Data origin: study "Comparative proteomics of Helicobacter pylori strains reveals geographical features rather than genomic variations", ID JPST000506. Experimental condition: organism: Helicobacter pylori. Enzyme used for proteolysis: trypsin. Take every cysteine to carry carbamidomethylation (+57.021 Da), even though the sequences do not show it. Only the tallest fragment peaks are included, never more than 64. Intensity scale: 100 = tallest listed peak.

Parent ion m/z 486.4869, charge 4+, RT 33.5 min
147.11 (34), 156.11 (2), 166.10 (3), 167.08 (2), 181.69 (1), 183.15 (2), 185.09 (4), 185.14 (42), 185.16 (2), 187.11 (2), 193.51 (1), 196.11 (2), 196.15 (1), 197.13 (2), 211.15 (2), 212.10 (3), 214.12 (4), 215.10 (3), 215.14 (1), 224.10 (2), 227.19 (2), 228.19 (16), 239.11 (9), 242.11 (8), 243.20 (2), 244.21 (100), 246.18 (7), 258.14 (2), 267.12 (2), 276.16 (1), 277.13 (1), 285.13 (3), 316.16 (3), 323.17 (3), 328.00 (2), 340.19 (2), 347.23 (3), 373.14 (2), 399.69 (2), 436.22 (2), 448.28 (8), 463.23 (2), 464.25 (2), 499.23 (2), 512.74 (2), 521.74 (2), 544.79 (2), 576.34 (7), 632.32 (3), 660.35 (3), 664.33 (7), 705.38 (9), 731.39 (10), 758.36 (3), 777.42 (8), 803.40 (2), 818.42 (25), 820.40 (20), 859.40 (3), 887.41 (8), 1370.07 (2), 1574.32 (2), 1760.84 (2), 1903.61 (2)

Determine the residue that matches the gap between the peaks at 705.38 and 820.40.
Observed difference: 115.02. Matching residue: aspartate (D). Residue mass: 115.03.

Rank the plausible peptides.
HTTERDFHVDEQTTVK (confidence 99%)

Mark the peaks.
147.11 = y1; 246.18 = y2; 347.23 = y3; 448.28 = y4; 576.34 = y5; 705.38 = y6; 820.40 = y7; 239.11 = b2; 887.41 = b7; 512.74 = b8^2; 499.23 = b12^3; 859.40 = a7; 373.14 = int. DEQ

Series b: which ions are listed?
b2, b7, b8 and b12.